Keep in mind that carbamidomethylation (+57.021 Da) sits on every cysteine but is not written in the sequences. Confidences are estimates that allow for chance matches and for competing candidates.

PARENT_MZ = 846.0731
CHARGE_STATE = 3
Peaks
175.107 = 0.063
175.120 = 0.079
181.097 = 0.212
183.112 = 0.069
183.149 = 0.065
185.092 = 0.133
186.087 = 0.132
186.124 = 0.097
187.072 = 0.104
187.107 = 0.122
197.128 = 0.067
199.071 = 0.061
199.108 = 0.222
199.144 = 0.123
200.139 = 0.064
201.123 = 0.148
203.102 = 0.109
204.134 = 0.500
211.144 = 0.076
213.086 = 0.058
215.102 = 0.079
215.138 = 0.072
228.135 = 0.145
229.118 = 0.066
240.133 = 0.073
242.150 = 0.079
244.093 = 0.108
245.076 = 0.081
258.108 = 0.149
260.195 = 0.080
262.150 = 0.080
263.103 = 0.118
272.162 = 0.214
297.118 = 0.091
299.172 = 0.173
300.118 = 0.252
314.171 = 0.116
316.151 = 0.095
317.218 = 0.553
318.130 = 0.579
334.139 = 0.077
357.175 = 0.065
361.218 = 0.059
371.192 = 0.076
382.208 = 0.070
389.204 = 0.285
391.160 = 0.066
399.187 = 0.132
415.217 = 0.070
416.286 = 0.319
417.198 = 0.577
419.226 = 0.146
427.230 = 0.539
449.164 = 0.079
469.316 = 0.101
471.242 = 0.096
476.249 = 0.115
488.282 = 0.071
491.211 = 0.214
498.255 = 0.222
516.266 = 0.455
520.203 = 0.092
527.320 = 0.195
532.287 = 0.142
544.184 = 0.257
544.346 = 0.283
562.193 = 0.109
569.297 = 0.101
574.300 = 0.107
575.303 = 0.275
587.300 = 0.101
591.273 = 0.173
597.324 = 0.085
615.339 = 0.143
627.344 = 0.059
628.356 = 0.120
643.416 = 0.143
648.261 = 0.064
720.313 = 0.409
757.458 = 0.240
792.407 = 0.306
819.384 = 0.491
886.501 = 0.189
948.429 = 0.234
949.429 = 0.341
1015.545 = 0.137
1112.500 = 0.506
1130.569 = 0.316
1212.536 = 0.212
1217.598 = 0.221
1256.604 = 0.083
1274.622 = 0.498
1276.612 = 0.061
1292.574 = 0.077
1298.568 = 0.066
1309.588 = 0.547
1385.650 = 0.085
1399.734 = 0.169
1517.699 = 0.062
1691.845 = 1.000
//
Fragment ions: no assignments
Rank 1: no peptide assigned
Measured neutral mass: 2535.197 Da

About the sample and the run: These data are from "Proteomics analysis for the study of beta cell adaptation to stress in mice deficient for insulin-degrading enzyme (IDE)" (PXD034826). The sample derives from Mus musculus. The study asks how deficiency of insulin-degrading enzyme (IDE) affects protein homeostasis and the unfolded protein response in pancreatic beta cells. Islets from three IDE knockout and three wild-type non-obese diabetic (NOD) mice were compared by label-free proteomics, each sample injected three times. Sample details: strain: NOD; material: pancreatic islets. Proteins were digested with trypsin. Spectra from timsTOF. Where isotope peaks gave a fragment's charge, it was converted to its singly charged m/z.